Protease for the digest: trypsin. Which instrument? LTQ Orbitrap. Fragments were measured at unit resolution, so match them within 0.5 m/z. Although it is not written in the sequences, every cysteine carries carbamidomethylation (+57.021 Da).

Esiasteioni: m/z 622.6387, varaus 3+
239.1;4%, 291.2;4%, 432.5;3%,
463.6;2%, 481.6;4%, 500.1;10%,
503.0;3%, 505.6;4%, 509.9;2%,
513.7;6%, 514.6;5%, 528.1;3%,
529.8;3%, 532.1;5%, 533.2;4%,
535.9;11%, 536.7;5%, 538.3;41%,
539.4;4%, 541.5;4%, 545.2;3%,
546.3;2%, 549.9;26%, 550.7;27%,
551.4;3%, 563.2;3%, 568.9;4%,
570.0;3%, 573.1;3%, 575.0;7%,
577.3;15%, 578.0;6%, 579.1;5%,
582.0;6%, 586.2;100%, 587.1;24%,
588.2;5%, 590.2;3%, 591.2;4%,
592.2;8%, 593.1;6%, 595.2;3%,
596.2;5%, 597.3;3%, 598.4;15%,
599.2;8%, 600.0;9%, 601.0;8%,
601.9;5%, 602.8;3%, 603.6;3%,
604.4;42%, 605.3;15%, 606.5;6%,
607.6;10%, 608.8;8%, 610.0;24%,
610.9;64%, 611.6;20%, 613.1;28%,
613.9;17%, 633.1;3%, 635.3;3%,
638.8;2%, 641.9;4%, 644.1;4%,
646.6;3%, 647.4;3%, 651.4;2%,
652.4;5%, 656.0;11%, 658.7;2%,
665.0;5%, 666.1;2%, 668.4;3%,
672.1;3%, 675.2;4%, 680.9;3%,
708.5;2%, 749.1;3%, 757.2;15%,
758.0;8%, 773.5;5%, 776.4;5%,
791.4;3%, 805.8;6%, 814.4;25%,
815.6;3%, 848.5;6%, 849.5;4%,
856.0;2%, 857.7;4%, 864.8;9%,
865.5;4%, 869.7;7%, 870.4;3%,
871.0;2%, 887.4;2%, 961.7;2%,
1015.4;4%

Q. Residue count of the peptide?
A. The peptide has 16 residues.

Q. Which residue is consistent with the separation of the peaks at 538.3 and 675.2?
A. The spacing of 136.9 matches histidine (H), whose residue mass is 137.1.

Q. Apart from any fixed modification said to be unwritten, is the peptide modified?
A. Yes, modified as follows: a heavy SILAC label on K16.

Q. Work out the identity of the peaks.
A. {"538.3": "y4", "675.2": "y5 +H", "776.4": "y6 +T", "757.2": "y13^2+", "814.4": "y14^2+ +N", "864.8": "y15^2+ +T", "577.3": "y15^3+", "239.1": "b2 +HT", "563.2": "b5 +NPI", "791.4": "b7 +VE", "656.0": "b12-H2O^2+", "539.4": "y4 isotope"}

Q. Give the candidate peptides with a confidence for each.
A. HTNPIVENGQTHPCQK(+6)
Chance of being right: 99%

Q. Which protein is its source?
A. Transportin-3 (Tnpo3, Q6P2B1), residues 621 to 636.

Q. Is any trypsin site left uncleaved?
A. No site was missed.

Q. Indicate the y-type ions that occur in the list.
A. y4, y5, y6, y13, y14 and y15.